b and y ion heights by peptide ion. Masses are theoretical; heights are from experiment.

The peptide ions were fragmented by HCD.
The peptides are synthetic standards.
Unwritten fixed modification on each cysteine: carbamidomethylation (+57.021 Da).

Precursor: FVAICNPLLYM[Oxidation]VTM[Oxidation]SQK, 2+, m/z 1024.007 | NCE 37
247.144 100 b2
318.181 78 b3
362.203 13 y3
431.265 10 b4
509.239 14 y4
610.286 19 y5
671.841 6 y11++
709.355 9 y6
856.390 8 y7
1019.454 9 y8
1132.538 6 y9
1342.675 7 y11

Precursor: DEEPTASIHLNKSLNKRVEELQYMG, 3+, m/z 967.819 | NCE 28
207.080 7 y2
245.077 21 b2
370.143 4 y3
374.119 8 b3
967.508 100 b17++
1030.041 3 y17++
1081.564 1 b19++
1086.583 2 y18++
1130.099 3 y19++
1146.085 2 b20++
1165.618 2 y20++
1202.627 3 b21++
1216.142 2 y21++
1264.668 14 y22++
1266.656 7 b22++
1348.188 5 b23++

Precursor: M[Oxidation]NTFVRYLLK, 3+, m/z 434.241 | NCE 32
147.113 100 y1
187.144 1 y3++
260.197 37 y2
262.086 13 b2
346.726 24 y5++
363.133 2 b3
373.281 6 y3
383.189 6 b6++
396.261 52 y6++
464.721 3 b7++
469.795 47 y7++
520.319 40 y8++
536.344 9 y4
577.340 17 y9++
692.445 10 y5
765.371 4 b6
791.514 14 y6
928.435 3 b7
938.582 12 y7
1041.519 3 b8

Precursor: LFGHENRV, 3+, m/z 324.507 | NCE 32
118.086 1 y1
261.160 1 b2
274.187 4 y2
327.670 77 y5++
356.180 33 y6++
388.230 40 y3
429.714 8 y7++
517.273 100 y4
654.332 16 y5
711.353 25 y6

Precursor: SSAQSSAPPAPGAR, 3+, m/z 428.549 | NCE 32
175.071 9 b2
175.119 12 y1
200.619 22 y4++
246.108 3 b3
284.664 14 y6++
303.178 9 y3
333.190 50 y7++
374.167 9 b4
400.230 67 y4
461.199 2 b5
471.267 17 y5
568.320 100 y6
619.268 11 b7
665.373 14 y7

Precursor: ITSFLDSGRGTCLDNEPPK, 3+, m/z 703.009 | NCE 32
147.113 14 y1
171.113 18 y3++
215.139 39 b2
244.166 19 y2
341.218 100 y3
449.239 4 b4
470.261 3 y4
584.304 14 y5
699.331 7 y6
715.838 26 y13++
773.352 31 y14++
819.383 5 b15++
821.404 3 b8
829.894 29 y15++
903.428 16 y16++
946.944 53 y17++
997.468 24 y18++
1130.515 3 y10

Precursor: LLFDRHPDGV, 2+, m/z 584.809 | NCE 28
227.175 30 b2
290.135 3 y3
387.187 49 y4
471.725 32 y8++
489.271 4 b4
497.759 43 b8++
526.270 16 b9++
528.267 37 y9++
645.372 12 b5
680.347 16 y6
782.431 64 b6
795.374 24 y7
942.443 100 y8
1055.527 11 y9

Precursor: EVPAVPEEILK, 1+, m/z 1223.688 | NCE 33
229.118 3 b2
260.197 2 y2
326.171 4 b3
373.281 5 y3
397.208 20 b4
496.277 9 b5
502.324 8 y4
728.419 100 y6
827.487 6 y7
851.415 4 b8
898.524 3 y8
964.499 4 b9
995.577 31 y9

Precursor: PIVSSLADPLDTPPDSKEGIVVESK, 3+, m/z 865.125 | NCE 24
147.113 4 y1
211.144 100 b2
234.145 15 y2
310.213 48 b3
363.187 6 y3
397.245 17 b4
462.256 9 y4
484.277 11 b5
538.303 11 y10++
561.324 9 y5
597.361 12 b6
668.398 11 b7
692.870 60 y13++
731.430 4 y7
743.393 31 y14++
783.425 33 b8
800.907 6 y15++
905.975 89 y17++
963.489 25 y18++
999.007 48 y19++
1055.549 25 y20++
1075.599 8 y10
1099.065 38 y21++
1108.589 11 b11
1142.581 59 y22++
1192.116 79 y23++
1287.679 8 y12
1384.732 24 y13
1485.780 10 y14

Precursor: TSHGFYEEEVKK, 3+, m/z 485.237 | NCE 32
147.113 64 y1
189.087 47 b2
275.208 57 y2
326.146 17 b3
374.276 38 y3
383.167 21 b4
503.319 42 y4
530.236 100 b5
564.782 15 y9++
632.361 82 y5
633.312 32 y10++
693.299 60 b6
761.404 44 y6
822.342 32 b7
924.467 15 y7
1128.557 11 y9